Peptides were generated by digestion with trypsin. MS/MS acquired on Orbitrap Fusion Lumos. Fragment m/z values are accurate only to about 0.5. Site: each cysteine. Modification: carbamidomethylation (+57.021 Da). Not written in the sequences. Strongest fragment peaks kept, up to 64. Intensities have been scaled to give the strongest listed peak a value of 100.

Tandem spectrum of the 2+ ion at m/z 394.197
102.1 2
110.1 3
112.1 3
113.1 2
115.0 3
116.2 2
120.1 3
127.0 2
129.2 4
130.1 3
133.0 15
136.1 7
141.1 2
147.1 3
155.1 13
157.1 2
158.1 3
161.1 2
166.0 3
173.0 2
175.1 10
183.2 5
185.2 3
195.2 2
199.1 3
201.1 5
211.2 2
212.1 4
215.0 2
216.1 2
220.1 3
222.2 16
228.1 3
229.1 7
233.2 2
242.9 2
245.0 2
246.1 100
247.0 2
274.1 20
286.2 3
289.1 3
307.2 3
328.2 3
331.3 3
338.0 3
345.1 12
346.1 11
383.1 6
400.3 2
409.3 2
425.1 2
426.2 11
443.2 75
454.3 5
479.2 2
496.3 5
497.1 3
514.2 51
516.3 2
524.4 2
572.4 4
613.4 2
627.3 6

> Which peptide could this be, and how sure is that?
CLAPGGGR
Estimated confidence: 99%

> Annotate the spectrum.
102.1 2 ?
110.1 3 ?
112.1 3 ?
113.1 2 ?
115.0 3 ?
116.2 2 ?
120.1 3 ?
127.0 2 ?
129.2 4 ?
130.1 3 ?
133.0 15 a1
136.1 7 ?
141.1 2 ?
147.1 3 ?
155.1 13 ?
157.1 2 ?
158.1 3 ?
161.1 2 ?
166.0 3 ?
173.0 2 ?
175.1 10 y1
183.2 5 ?
185.2 3 ?
195.2 2 ?
199.1 3 ?
201.1 5 ?
211.2 2 ?
212.1 4 ?
215.0 2 ?
216.1 2 ?
220.1 3 ?
222.2 16 y5^2
228.1 3 ?
229.1 7 ?
233.2 2 ?
242.9 2 ?
245.0 2 ?
246.1 100 a2
247.0 2 ?
274.1 20 b2
286.2 3 ?
289.1 3 y3
307.2 3 ?
328.2 3 ?
331.3 3 ?
338.0 3 ?
345.1 12 b3
346.1 11 y4
383.1 6 ?
400.3 2 ?
409.3 2 ?
425.1 2 ?
426.2 11 y5-NH3
443.2 75 y5
454.3 5 ?
479.2 2 ?
496.3 5 ?
497.1 3 ?
514.2 51 y6
516.3 2 ?
524.4 2 ?
572.4 4 ?
613.4 2 ?
627.3 6 y7